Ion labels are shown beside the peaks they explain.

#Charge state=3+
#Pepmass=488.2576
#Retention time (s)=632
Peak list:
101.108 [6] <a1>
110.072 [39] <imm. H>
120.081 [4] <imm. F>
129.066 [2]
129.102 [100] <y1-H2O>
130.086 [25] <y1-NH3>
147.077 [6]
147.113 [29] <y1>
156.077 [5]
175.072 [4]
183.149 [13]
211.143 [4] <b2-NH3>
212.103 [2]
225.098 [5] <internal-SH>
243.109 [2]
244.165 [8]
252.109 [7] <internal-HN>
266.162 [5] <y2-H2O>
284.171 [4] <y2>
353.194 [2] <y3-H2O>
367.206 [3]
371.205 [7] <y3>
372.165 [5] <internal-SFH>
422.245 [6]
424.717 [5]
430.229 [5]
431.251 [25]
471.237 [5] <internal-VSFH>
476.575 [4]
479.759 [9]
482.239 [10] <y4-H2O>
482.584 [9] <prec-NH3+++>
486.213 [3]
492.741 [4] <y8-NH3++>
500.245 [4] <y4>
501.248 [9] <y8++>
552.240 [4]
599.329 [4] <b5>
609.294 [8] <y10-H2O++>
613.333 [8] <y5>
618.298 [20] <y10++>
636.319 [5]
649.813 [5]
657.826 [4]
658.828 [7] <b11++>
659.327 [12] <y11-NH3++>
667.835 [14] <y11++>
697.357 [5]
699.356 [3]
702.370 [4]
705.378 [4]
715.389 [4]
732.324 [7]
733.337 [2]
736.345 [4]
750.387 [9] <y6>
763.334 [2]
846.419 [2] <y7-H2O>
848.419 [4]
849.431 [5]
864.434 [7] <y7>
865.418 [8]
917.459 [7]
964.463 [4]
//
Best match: KVSFHNHLESHK [near certain, 99%]
Chemical formula: C65H99N21O18 | Monoisotopic mass: 1461.7477 Da | Precursor error: +2.2 ppm | Bond coverage: 10 of 11 | Observed mass: 1461.751 Da | Order not shown by the fragments: S3-F4

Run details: Organism(s): Homo sapiens. Experimental condition: strain: U2OS; treatment: hydroxyurea; time: 24 h; extract: His10-SUMO-2 conjugate purification (denaturing). Digestion of the proteins employed trypsin. Fragmentation method: HCD.